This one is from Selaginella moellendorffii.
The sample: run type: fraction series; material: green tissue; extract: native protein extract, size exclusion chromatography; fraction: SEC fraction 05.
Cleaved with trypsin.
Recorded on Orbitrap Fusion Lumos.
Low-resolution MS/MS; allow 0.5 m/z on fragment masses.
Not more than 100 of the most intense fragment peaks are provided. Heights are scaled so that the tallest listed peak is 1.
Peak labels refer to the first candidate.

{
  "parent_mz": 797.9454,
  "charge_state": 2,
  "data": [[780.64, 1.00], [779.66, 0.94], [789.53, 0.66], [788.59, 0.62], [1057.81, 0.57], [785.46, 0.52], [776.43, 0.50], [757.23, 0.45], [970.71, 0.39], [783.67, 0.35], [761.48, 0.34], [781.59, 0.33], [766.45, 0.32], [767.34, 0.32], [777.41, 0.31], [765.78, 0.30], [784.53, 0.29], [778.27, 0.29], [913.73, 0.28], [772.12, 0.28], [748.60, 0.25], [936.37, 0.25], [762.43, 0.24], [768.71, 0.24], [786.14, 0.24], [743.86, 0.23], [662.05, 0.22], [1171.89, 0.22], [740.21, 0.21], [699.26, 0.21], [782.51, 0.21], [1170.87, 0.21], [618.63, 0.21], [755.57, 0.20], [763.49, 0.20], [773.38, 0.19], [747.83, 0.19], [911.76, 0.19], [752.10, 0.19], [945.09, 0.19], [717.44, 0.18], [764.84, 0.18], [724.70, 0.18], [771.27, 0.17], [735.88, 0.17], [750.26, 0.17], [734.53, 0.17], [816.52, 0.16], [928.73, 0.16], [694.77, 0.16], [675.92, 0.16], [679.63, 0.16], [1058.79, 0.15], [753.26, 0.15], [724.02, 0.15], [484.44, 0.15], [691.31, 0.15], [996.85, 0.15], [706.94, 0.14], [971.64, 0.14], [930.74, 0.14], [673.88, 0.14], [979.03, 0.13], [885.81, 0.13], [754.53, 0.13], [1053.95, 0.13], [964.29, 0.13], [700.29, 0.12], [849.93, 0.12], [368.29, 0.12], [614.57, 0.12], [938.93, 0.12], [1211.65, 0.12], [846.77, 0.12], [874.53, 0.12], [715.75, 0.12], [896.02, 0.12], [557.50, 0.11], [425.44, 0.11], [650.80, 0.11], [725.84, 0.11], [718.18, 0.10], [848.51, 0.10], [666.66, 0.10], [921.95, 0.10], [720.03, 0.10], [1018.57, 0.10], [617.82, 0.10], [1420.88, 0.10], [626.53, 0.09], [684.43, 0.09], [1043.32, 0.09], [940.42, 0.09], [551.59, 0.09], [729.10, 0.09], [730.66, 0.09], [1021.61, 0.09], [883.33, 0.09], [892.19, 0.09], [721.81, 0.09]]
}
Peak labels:
y7: 816.52
y8: 913.73
y9: 970.71
y10: 1057.81
y11: 1170.87
y13++: 699.26
y14++: 747.83
b4: 425.44
b8: 779.66
b14: 1420.88
precursor-H2O++: 788.59
y9 M+1: 971.64
y10 M+1: 1058.79
Matches: {"TPLIISGPAEKPTDR": 0.95}
Modifications: none
Theoretical neutral mass: 1593.8726 Da
Error: +2.3 ppm
Intensity explained: 20%
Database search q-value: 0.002
Measured neutral mass: 1593.876 Da